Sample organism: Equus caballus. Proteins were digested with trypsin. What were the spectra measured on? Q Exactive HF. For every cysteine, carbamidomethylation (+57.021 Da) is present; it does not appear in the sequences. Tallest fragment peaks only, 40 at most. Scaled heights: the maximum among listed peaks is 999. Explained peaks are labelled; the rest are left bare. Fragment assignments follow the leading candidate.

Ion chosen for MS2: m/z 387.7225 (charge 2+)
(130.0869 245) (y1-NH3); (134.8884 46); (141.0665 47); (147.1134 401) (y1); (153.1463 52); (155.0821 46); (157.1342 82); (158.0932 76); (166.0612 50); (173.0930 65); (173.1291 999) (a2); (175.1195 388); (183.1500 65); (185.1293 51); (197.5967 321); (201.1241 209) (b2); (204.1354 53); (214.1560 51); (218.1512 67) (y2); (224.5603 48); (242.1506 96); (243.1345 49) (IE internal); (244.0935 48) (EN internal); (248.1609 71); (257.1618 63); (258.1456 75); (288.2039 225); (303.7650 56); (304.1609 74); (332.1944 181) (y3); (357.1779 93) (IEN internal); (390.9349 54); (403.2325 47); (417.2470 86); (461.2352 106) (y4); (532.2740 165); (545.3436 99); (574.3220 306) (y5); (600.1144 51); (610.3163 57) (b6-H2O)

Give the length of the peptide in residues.
7 residues.

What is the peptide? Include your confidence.
#1 SIIENAK [very high]

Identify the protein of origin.
MICOS complex subunit MIC60 (IMMT, F6R6Y0), residues 305 to 311 (other genes whose proteins hold it: 1).

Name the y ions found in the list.
y1, y2, y3, y4 and y5.